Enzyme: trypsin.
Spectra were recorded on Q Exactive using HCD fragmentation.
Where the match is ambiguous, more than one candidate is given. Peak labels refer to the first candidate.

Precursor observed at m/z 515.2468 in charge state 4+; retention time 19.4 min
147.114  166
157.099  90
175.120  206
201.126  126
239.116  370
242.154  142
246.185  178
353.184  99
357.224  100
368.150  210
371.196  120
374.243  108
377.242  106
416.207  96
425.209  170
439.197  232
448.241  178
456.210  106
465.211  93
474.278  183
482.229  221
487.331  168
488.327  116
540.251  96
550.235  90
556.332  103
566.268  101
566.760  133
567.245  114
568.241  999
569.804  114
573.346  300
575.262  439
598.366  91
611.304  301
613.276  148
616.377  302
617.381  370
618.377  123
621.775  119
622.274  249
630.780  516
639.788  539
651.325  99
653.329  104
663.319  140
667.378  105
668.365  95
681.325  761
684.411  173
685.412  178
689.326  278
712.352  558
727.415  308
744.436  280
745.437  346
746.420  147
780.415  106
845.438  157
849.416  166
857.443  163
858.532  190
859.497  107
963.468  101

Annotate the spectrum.
175.120,y1 +R
448.241,y3 +C[Carbamidomethyl]I
611.304,y4 +Y
712.352,y5 +T
849.416,y6 +H
425.209,y6(2+)
963.468,y7 +N
482.229,y7(2+)
575.262,y9(2+) +GE
639.788,y10(2+) +E
689.326,y11(2+) +V
239.116,b2 +TH
439.197,b4 +EA
568.241,b5 +E
681.325,b6 +I
416.207,y6-H2O(2+)
566.268,y9-H2O(2+)
566.760,y9-NH3(2+)
630.780,y10-H2O(2+)
550.235,b5-H2O
663.319,b6-H2O
653.329,a6

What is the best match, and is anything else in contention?
THEAEIVEGENHTYC[Carbamidomethyl]IR
How sure: 0.99
Likely interfering peptide: KKVEAQLQELQVK [z=3] - y1 147.114, y2 246.185, y3 374.243, y4 487.331, y5 616.377, b6 684.411, y6 744.436